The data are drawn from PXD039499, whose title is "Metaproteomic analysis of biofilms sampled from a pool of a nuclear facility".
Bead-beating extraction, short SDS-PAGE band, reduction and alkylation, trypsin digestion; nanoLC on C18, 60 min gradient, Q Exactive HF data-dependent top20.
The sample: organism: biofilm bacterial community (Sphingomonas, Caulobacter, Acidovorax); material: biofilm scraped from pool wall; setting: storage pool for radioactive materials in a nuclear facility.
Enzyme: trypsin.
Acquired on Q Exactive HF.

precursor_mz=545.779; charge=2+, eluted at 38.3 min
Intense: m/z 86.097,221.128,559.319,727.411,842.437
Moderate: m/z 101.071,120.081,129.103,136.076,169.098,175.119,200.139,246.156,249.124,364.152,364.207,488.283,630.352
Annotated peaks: 175.119 -> y1, 246.156 -> y2, 488.283 -> y4, 559.319 -> y5, 630.352 -> y6, 727.411 -> y7, 364.207 -> y7 2+, 842.437 -> y8, 249.124 -> b2, 364.152 -> b3, 221.128 -> a2, 169.098 -> internal-PA, 86.097 -> imm. L/I, 120.081 -> imm. F
Leading candidate: TFDPAAIEAR (0.99)
Molecular formula: C48H75N13O16 | Measured neutral mass: 1089.543 Da | Residues the ladder does not order: T1-F2, I7-E8